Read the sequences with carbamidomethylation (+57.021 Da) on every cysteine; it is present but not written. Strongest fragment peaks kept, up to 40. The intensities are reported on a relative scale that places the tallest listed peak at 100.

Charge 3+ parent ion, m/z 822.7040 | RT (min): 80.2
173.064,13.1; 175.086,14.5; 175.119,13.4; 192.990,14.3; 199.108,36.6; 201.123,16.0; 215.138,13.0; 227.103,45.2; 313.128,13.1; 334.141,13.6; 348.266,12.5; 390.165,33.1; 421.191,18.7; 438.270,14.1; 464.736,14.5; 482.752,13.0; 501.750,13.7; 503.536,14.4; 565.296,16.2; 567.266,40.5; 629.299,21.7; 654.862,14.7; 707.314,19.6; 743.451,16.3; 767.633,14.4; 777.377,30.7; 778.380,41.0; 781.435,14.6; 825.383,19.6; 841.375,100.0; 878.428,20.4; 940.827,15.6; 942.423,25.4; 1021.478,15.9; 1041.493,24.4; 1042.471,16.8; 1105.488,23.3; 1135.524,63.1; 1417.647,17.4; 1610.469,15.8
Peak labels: 313.128 b3-H2O; 390.165 int PEY; 421.191 y7²⁺; 565.296 y5-CH4SO; 567.266 b5; 629.299 y5; 777.377 y7-CH4SO; 841.375 y7; 878.428 y8-CH4SO; 942.423 y8; 1021.478 b9; 1041.493 y9-CH4SO; 1105.488 y9; 1135.524 b10
First choice: GSWVHPEIDNPEYTPDATM(ox)YK (90%)
Mods: oxidation on M19
Formula: C110H156N26O37S
Observed mass: 2465.090 Da
Order not fixed by the main ion series: G1-H5, P6-D9, P11-E12, P15-D16, A17-K21

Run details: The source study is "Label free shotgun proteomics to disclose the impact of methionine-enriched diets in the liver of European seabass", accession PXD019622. Source species: Dicentrarchus labrax. Recorded for this sample: material: liver; time: 85 days of feeding. The protease here was trypsin. Run on Q Exactive.